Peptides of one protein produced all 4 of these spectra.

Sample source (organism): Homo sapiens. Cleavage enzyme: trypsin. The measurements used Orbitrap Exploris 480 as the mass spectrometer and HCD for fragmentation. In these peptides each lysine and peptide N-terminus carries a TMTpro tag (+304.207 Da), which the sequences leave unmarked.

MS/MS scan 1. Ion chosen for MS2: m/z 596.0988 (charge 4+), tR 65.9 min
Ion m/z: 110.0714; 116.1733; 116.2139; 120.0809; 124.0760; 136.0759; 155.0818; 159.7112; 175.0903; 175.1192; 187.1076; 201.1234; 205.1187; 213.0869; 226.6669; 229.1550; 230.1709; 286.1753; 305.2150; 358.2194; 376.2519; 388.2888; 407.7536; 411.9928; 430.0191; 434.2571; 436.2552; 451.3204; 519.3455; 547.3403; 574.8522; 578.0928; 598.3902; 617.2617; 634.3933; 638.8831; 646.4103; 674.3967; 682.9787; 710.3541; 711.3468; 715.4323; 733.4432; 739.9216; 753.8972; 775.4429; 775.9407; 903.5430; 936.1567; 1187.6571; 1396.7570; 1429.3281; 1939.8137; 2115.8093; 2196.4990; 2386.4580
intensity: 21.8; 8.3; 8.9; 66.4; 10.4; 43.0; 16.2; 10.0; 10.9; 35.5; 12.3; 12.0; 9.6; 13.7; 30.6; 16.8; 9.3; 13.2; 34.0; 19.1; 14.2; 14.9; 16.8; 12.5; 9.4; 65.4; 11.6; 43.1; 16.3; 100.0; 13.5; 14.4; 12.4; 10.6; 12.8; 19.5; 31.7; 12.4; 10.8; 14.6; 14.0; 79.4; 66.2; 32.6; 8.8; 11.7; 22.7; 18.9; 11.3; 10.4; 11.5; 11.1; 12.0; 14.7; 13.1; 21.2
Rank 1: EIVSVAMAQALEEVRK
Posterior probability: 0.99
Not ruled out: none
What each peak is:
y1	451.3204
y7²⁺	574.8522
y8²⁺	638.8831
y9²⁺	674.3967
y10²⁺	739.9216
y11²⁺	775.4429
b1	434.2571
b2	547.3403
b3	646.4103
b4	733.4432
b6	903.5430
b4-H2O	715.4323
a2	519.3455
int. VS	187.1076
int. VSV	286.1753
cleaved tag	305.2150

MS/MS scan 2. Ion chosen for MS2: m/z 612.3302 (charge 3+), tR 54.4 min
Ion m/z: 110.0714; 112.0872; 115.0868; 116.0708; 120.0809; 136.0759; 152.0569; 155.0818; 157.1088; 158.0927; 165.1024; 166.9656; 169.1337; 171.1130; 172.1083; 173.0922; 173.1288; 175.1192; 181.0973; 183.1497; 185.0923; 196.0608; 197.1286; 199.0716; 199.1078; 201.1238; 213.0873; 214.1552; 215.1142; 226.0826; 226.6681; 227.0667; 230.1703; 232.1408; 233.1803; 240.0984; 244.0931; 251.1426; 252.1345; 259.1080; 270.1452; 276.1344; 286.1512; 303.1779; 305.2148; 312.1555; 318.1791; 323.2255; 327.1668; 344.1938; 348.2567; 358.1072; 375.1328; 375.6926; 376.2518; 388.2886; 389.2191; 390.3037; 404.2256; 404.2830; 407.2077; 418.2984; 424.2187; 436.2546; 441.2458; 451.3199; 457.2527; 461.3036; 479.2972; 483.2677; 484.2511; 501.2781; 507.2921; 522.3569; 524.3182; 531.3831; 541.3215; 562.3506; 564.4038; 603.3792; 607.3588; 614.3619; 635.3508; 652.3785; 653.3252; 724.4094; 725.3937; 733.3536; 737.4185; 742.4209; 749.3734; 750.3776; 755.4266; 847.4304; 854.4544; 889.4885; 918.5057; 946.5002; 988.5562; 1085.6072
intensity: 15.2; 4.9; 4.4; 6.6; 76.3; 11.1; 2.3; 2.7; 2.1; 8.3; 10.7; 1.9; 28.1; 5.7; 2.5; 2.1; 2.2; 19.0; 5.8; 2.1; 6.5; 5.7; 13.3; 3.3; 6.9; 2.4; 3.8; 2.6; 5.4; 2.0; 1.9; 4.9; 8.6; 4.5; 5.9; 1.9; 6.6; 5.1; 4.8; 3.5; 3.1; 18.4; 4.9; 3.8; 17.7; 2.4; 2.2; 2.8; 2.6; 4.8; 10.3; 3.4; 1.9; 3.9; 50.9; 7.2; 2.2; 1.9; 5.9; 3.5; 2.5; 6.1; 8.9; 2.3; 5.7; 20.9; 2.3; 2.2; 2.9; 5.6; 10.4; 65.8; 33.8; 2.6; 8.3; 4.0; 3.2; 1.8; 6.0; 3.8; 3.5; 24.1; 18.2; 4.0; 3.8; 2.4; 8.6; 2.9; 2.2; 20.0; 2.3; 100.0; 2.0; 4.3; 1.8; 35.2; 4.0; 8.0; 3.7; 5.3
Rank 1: AMQDPVFQLPTAGR
Posterior probability: 0.99
Not ruled out: none
What each peak is:
y1	175.1192
y2	232.1408
y3	303.1779
y4	404.2256
y5	501.2781
y5²⁺	251.1426
y6	614.3619
y7	742.4209
y8	889.4885
y9	988.5562
y10	1085.6072
b1	376.2518
b2	507.2921
b3	635.3508
b4	750.3776
b5	847.4304
b6	946.5002
y1-H2O	157.1088
y1-NH3	158.0927
y2-NH3	215.1142
y3-NH3	286.1512
y5-H2O	483.2677
y5-NH3	484.2511
y7-H2O	724.4094
y7-NH3	725.3937
b4-NH3	733.3536
a1	348.2567
a2	479.2972
a3	607.3588
a6	918.5057
int. TA-H2O	155.0818
int. PV-CO	169.1337
int. PT-CO	171.1130
int. TA	173.0922
int. PT-H2O	181.0973
int. DP-CO	185.0923
int. PV	197.1286
int. PT	199.1078
int. DP	213.0873
int. QD	244.0931
int. PTA-H2O	252.1345
int. PTA	270.1452
int. FQ	276.1344
int. DPV	312.1555
int. PTAG	327.1668
int. MQD	375.1328
int. FQL	389.2191
Imm-R-NH3	112.0872
Imm-F	120.0809
cleaved tag	305.2148

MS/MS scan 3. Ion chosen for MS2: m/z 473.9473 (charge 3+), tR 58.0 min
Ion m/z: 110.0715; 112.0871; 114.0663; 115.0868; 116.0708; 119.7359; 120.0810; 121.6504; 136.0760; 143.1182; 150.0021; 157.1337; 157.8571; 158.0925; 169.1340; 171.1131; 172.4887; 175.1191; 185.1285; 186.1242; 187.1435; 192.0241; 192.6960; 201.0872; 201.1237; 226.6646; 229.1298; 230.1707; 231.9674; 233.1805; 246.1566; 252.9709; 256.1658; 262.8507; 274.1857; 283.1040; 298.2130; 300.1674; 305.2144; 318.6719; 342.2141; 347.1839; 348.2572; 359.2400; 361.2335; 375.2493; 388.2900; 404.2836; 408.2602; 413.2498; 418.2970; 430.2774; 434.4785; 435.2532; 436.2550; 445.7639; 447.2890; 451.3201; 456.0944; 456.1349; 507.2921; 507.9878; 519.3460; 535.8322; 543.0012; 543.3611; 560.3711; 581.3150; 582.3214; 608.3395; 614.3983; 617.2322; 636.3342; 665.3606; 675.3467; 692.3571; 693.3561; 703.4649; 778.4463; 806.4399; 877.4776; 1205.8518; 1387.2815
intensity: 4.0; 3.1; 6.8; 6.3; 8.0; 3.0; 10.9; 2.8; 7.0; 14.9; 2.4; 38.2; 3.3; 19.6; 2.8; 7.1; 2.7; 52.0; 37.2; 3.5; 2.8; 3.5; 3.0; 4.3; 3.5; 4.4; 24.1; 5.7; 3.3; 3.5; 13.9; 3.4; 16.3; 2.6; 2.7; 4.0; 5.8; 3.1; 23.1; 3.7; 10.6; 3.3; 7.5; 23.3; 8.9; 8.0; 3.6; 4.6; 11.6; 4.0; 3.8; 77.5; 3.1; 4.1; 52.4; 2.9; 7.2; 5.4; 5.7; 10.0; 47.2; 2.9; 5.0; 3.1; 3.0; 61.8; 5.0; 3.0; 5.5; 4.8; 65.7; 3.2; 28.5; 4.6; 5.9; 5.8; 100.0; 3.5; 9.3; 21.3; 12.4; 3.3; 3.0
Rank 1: MAEGLALALAR
Posterior probability: 0.99
Not ruled out: none
What each peak is:
y1	175.1191
y2	246.1566
y3	359.2400
y4	430.2774
y5	543.3611
y6	614.3983
b1	436.2550
b2	507.2921
b3	636.3342
b4	693.3561
b5	806.4399
b6	877.4776
y1-NH3	158.0925
y2-NH3	229.1298
y3-NH3	342.2141
y4-NH3	413.2498
b4-H2O	675.3467
a1	408.2602
a3	608.3395
a4	665.3606
a5	778.4463
int. GL-CO	143.1182
int. LA-CO	157.1337
int. GL	171.1131
int. LA	185.1285
int. AE	201.0872
int. ALA	256.1658
int. LAL	298.2130
Imm-R-NH3	112.0871
cleaved tag	305.2144

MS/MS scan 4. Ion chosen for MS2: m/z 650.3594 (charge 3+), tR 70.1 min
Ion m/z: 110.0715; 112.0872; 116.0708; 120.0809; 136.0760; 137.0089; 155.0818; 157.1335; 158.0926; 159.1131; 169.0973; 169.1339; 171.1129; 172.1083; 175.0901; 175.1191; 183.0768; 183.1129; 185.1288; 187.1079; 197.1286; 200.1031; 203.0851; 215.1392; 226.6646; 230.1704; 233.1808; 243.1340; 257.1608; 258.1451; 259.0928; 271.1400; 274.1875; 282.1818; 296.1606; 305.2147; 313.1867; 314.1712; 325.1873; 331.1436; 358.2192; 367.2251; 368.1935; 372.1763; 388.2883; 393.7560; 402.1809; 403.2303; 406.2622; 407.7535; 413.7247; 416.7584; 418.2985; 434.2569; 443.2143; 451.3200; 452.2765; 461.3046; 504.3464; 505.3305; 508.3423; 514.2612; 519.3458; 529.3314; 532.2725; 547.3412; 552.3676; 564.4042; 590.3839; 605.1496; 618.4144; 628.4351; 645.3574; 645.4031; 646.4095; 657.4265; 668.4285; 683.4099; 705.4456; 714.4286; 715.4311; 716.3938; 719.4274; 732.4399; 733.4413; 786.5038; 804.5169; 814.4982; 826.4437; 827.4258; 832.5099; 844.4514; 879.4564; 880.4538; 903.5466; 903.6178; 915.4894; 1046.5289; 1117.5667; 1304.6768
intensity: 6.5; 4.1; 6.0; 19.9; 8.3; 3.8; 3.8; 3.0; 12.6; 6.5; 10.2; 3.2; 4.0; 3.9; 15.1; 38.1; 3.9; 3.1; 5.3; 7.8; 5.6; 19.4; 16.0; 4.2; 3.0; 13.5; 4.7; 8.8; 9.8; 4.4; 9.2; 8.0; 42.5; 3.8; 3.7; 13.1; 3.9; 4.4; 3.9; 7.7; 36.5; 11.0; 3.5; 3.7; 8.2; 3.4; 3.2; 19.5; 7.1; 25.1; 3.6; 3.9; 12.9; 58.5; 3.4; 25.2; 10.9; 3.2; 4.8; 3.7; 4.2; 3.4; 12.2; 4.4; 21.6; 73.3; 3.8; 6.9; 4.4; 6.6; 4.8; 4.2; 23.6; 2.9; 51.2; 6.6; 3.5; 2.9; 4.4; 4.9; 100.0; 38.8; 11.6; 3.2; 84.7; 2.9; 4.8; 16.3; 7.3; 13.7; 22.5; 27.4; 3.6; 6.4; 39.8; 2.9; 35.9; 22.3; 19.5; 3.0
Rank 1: EIVSVAMAQALEEVR
Posterior probability: 0.99
Not ruled out: none
What each peak is:
y1	175.1191
y2	274.1875
y3	403.2303
y4	532.2725
y5	645.3574
y6	716.3938
y7	844.4514
y8	915.4894
y9	1046.5289
y10	1117.5667
b1	434.2569
b2	547.3412
b3	646.4095
b4	733.4413
b5	832.5099
b6	903.5466
y1-NH3	158.0926
y2-NH3	257.1608
y4-H2O	514.2612
y7-H2O	826.4437
y7-NH3	827.4258
y7-H2O²⁺	413.7247
b2-H2O	529.3314
b4-H2O	715.4311
b5-H2O	814.4982
a1	406.2622
a2	519.3458
a3	618.4144
a4	705.4456
a5	804.5169
int. AL-CO	157.1335
int. VS-CO	159.1131
int. VS-H2O	169.0973
int. VA	171.1129
int. AQ-CO	172.1083
int. AM-CO	175.0901
int. AL	185.1288
int. VS	187.1079
int. AQ	200.1031
int. AM	203.0851
int. LE-CO	215.1392
int. LE	243.1340
int. SVA	258.1451
int. EE	259.0928
int. AQA	271.1400
int. ALE-H2O	296.1606
int. QAL	313.1867
int. ALE	314.1712
int. MAQ	331.1436
int. LEE	372.1763
int. AMAQ	402.1809
int. ALEE	443.2143
Imm-R-NH3	112.0872
cleaved tag	305.2147

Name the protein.
Golgin subfamily A member 1 (GOLGA1, Q92805).

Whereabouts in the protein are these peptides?
MAEGLALALAR (120-130), EIVSVAMAQALEEVR (476-490), EIVSVAMAQALEEVRK (476-491), AMQDPVFQLPTAGR (592-605).

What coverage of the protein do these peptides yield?
The sequence coverage is 41 of 767 residues, equal to 5%.